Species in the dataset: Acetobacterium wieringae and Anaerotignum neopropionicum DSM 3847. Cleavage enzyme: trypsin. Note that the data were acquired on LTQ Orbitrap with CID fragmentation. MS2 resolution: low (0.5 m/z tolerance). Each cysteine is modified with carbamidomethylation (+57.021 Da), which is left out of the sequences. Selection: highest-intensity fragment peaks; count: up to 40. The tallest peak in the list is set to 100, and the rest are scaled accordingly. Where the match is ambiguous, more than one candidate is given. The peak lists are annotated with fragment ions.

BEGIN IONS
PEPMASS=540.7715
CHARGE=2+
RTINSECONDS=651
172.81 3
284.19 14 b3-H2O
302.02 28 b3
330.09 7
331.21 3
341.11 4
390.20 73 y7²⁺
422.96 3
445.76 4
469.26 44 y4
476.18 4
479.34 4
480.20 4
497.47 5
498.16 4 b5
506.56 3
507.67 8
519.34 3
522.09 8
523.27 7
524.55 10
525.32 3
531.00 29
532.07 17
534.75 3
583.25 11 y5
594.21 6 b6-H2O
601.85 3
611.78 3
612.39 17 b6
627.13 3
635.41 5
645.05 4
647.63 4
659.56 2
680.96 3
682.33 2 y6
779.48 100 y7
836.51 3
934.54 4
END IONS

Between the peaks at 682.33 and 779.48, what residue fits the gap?
Between the peaks lies a gap of 97.15, matching proline (P), for which the residue mass is 97.05.

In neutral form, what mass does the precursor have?
Taking the proton mass 1.00728 off the m/z and then multiplying by 2 gives 1079.528 Da.

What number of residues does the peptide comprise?
Length: 10 residues.

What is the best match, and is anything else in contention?
#1 DGEPVNPPQK (confidence 0.99)

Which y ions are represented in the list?
y4, y5, y6 and y7.

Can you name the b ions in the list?
b3, b5 and b6.